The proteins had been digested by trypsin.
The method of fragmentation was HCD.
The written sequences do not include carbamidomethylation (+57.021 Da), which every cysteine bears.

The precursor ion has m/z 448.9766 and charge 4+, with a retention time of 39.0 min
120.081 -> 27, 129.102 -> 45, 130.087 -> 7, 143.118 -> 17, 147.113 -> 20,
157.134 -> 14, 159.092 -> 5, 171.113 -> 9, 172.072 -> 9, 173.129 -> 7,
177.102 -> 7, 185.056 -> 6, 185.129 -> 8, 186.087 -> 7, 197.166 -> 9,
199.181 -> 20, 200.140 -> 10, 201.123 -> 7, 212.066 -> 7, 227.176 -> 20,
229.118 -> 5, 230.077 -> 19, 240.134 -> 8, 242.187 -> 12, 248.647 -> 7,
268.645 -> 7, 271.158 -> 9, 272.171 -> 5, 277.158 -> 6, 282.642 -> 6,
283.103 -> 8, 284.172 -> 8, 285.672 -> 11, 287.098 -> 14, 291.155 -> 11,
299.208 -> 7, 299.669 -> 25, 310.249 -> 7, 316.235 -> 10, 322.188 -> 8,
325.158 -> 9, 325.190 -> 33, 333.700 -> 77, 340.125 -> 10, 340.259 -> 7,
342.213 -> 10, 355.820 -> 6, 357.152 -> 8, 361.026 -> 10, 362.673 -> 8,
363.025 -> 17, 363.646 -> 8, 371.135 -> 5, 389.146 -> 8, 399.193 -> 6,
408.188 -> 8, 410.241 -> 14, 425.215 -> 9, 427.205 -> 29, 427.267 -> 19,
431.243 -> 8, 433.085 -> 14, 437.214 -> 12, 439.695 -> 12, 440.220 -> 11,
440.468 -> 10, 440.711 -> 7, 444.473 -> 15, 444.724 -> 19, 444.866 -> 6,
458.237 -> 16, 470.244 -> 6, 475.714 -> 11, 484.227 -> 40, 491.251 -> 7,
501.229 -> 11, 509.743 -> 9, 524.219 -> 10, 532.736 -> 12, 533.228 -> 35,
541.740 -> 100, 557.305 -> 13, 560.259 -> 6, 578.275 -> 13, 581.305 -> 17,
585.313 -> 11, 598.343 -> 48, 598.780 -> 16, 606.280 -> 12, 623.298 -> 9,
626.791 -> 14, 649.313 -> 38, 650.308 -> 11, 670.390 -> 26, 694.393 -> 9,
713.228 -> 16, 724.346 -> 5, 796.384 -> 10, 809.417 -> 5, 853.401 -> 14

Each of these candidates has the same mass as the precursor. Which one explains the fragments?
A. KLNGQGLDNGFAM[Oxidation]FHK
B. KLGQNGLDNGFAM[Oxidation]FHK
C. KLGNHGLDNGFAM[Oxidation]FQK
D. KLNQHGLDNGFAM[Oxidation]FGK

Choose B, KLGQNGLDNGFAM[Oxidation]FHK.

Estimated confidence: 99%
Interpreted peaks:
y9++	541.740
y1-H2O	129.102
y8++	484.227
y5	649.313
y9-NH3++	533.228
y7++	427.205
imm F	120.081
b6++	299.669
y1	147.113
b4	427.267
precursor-NH3++++	444.724
b6-NH3	581.305
precursor-H2O++++	444.473
y11++	626.791
y7	853.401
b4-NH3	410.241
internal DNG	287.098
y4	578.275
y9-H2O++	532.736
b2	242.187
y5-CH4SO	585.313
b6-NH3++	291.155
y8-NH3++	475.714
y6	796.384
y5++	325.158
y9-CH4SO++	509.743
b5++	271.158
b7-NH3	694.393
y3	431.243
y2	284.172
internal GQNG	357.152
b3	299.208
y1-NH3	130.087
y10+++	399.193
b8-NH3	809.417